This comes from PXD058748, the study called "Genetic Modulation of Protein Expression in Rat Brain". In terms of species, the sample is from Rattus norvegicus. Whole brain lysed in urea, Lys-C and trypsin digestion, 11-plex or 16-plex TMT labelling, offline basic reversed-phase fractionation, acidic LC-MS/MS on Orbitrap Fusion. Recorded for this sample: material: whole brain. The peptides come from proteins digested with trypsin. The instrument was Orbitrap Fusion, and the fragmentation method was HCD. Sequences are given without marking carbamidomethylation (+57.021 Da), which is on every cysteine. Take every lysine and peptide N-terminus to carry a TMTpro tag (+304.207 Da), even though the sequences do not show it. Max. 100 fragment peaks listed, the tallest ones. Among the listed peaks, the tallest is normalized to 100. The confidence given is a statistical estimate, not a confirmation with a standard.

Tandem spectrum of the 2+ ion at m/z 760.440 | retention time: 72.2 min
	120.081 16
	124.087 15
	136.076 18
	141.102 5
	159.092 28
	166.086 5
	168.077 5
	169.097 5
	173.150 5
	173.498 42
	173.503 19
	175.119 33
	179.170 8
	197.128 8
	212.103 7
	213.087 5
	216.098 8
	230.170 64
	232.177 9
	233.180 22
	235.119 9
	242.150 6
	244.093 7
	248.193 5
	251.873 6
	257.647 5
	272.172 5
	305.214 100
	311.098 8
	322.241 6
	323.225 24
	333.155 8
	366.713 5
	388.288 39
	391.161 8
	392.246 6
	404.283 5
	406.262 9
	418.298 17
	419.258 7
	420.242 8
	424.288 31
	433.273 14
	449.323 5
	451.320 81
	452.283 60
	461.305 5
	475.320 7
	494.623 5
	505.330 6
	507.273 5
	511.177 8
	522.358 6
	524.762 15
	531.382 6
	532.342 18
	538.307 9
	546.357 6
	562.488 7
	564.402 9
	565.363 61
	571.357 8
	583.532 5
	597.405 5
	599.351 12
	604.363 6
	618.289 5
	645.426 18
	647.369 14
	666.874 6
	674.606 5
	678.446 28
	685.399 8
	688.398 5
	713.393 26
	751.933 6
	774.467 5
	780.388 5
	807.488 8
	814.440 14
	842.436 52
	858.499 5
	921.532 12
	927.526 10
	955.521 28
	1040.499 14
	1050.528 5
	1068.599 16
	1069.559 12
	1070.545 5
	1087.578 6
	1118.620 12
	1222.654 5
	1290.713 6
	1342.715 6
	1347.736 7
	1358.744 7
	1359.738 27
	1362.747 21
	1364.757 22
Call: FFNEINK, almost certain, 99%
Mods: only the fixed ones
Molecular formula: C59[13C]14H112N12[15N]4O18
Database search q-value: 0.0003
Protein: Synaptotagmin-2 (Syt2, P29101)
Location: 54-60
Taxon: Rattus norvegicus
Neutral mass: 1518.865 Da
Identified fragments:
- immonium F, 120.081
- intact tag, 305.214
- int FNE, 391.161
- a(1), 424.288
- y(1), 451.320
- b(1), 452.283
- y(2), 565.363
- a(2), 571.357
- b(2), 599.351
- y(3), 678.446
- a(3), 685.399
- b(3), 713.393
- prec-NH3(2+), 751.933
- y(4), 807.488
- a(4), 814.440
- b(4), 842.436
- y(5), 921.532
- a(5), 927.526
- b(5), 955.521
- y(6), 1068.599
- b(6), 1069.559